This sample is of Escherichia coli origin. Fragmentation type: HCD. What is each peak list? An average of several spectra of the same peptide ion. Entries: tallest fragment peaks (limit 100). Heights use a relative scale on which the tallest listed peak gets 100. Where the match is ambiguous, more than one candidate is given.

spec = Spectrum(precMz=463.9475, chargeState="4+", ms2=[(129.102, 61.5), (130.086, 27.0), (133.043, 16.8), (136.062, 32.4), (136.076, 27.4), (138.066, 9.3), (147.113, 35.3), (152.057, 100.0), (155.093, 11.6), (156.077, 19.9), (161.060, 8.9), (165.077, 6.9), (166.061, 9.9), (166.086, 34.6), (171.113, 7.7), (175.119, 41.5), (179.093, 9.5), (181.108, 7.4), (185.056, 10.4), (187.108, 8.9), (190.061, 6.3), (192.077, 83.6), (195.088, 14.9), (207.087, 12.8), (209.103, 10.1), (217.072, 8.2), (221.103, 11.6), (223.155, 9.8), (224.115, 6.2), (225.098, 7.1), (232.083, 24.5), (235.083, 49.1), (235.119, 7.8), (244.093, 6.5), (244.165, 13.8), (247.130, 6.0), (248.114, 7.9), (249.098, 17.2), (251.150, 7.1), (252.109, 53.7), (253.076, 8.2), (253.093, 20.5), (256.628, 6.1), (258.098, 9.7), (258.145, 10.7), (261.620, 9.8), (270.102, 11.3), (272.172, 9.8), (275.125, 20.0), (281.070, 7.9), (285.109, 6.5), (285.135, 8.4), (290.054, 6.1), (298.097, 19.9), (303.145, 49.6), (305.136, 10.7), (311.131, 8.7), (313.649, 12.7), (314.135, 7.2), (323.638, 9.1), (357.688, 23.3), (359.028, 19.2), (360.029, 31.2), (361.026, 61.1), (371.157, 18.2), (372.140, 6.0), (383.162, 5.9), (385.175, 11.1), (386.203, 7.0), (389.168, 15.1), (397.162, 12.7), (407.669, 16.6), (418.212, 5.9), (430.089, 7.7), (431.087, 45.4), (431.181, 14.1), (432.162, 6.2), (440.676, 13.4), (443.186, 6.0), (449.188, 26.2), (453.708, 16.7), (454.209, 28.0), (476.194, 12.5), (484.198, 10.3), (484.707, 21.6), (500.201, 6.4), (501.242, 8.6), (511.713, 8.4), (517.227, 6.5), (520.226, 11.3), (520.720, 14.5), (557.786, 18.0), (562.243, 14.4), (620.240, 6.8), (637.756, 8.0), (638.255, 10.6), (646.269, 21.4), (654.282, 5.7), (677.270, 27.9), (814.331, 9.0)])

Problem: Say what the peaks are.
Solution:
C(cam) immonium 133.043
y1 166.086
b3 2+ 195.088
a2 224.115
b2-NH3 235.083
b2 252.109
y2-H2O 285.135
y2 303.145
b3-H2O 371.157
b3-NH3 372.140
b6-NH3 2+ 383.162
b3 389.168
internal VC[Carbamidomethyl]H 397.162
y6 2+ 407.669
b11 3+ 431.181
b7-NH3 2+ 440.676
y7 2+ 443.186
b7 2+ 449.188
b8-NH3 2+ 476.194
b8 2+ 484.707
b4-NH3 500.201
b9-NH3 2+ 511.713
b4 517.227
b9 2+ 520.226
b9 2+ isotope 520.720
y4 562.243
b11-NH3 2+ 637.756
b11-NH3 2+ isotope 638.255
b11 2+ 646.269
b5 654.282
y5 677.270
y6 814.331

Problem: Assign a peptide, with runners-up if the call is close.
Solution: NHHQHQDAAHDVC[Carbamidomethyl]HF
Estimated probability: 0.99
Lower-ranked matches: none close

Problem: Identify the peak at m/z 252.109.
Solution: The peak at m/z 252.109 belongs to b2, i.e. the first 2 residues (NH), charge 1+.